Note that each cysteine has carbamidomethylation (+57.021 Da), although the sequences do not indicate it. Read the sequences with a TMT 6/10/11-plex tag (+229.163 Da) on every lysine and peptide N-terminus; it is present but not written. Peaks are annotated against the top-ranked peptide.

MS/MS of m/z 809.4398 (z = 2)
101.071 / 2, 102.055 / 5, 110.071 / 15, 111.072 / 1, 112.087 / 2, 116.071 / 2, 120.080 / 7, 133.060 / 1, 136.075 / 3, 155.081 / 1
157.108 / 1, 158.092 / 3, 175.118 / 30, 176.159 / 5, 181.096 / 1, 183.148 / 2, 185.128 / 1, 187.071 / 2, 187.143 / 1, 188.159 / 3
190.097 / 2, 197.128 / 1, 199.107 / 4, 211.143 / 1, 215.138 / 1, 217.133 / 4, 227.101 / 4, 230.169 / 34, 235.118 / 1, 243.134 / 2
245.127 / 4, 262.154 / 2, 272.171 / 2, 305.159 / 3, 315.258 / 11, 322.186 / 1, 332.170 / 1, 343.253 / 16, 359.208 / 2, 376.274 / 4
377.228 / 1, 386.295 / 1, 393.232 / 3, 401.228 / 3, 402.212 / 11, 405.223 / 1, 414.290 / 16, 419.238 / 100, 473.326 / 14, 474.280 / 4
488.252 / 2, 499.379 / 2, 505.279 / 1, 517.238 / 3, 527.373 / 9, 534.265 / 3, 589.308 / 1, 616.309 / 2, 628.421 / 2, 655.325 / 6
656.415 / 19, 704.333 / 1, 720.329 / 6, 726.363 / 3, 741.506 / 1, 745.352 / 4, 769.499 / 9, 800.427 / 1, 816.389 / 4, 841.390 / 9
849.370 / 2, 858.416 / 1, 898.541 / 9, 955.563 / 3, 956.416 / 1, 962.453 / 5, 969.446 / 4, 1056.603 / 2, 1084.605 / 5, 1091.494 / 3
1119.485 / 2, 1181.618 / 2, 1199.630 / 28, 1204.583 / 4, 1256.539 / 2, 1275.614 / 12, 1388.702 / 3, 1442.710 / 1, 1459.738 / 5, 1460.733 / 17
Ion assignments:
imm E	102.055
imm R-17	112.087
imm F	120.080
y1-18	157.108
y1-17	158.092
y1	175.118
internal AL	185.128
internal EG	187.071
internal LE-28	215.138
internal PF-28	217.133
tag ion	230.169
internal LE	243.134
internal PF	245.127
y2-17	305.159
a1	315.258
y2	322.186
b1	343.253
a2	386.295
y3-18	401.228
y3-17	402.212
b2	414.290
y3	419.238
a3	499.379
y4-17	517.238
b3	527.373
y4	534.265
a4	628.421
b4	656.415
y6	720.329
a5	741.506
b5	769.499
p-18(2+)	800.427
y7	849.370
b6	898.541
b7	955.563
y8	962.453
a8	1056.603
b8	1084.605
y9	1091.494
b9-18	1181.618
b9	1199.630
y10	1204.583
y11	1275.614
First choice: IALELEGEDPFR, 0.99
Modified residues: only the fixed ones; Elemental formula: C70[13C]4H117N16[15N]O23; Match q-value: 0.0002; Order not shown by the fragments: none

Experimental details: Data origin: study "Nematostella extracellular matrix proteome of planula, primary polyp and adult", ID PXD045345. The sample material stems from Nematostella vectensis. The sample: material: decellularized mesoglea (extracellular matrix). Peptides were generated by digestion with trypsin. The instrument used was Q Exactive.